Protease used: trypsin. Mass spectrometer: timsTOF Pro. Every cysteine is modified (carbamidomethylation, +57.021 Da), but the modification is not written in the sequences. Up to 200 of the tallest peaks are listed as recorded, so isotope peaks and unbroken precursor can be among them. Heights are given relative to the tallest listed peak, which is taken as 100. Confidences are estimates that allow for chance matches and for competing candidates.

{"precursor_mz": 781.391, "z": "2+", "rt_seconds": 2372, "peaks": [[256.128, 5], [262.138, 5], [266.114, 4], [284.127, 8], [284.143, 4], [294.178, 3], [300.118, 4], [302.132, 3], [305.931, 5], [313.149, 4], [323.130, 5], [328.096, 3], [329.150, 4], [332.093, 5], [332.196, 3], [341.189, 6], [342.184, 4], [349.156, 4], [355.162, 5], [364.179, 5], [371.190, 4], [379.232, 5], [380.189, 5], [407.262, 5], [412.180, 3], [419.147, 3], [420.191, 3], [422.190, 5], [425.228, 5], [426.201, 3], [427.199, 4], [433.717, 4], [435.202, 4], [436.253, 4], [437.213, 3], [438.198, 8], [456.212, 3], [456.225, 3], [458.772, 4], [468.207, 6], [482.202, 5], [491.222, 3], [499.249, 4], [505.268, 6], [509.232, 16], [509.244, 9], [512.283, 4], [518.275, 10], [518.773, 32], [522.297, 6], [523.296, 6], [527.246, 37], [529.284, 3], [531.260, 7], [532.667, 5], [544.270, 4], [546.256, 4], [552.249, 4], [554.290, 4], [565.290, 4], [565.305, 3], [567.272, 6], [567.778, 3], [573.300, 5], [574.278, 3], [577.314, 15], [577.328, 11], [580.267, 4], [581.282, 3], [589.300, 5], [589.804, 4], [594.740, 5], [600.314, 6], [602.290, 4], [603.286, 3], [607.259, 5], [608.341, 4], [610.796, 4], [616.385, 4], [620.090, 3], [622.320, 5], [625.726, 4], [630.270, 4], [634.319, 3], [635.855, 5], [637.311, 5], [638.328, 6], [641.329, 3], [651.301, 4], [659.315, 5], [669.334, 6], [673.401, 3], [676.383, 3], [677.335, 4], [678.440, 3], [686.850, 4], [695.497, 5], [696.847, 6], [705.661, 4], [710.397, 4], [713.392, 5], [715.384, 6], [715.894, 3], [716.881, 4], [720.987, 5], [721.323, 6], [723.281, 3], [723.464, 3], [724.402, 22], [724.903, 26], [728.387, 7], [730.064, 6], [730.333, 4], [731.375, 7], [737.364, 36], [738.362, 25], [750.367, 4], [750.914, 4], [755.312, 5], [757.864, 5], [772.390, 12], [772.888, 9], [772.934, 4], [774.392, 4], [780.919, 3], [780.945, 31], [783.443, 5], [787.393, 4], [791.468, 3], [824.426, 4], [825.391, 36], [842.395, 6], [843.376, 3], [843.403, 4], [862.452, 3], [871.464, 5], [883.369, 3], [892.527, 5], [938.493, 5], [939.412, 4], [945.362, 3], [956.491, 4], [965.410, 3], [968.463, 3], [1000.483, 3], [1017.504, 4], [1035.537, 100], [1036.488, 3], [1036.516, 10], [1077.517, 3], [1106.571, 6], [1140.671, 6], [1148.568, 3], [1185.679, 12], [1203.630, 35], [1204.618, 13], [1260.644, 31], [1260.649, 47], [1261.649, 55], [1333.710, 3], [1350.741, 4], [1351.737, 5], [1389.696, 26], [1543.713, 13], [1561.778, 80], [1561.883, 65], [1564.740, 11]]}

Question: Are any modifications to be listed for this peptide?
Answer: No, none to report.

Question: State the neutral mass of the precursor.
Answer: 1560.767 Da, calculated as (m/z − 1.00728) × 2.

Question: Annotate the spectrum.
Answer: y2+ +FK = 294.18, y3+ +I = 407.26, y4+ +D = 522.30, y5+ +D = 637.31, y7+ +ST = 825.39, y8+ +I = 938.49, y9+ +P = 1035.54, y9++ = 518.28, y10+ +A = 1106.57, y11+ +P = 1203.63, y12+ +G = 1260.65, y13+ +E = 1389.70, b3+ +TAE = 302.13, b5+ +GP = 456.21, b6+ +A = 527.25, b9+ +PIS = 824.43, y4-NH3+ = 505.27, y12-NH3++ = 622.32, b3-H2O+ = 284.13, b5-H2O+ = 438.20, b6-H2O+ = 509.23, a6+ = 499.25, precursor-H2O++ = 772.39, precursor+ = 1561.78, internal-AEGP = 355.16, internal-PAPI = 379.23, precursor-H2O++ M+1 = 772.89, y12+ M+1 = 1261.65

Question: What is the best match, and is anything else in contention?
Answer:
  TAEGPAPISTDDIFK 99%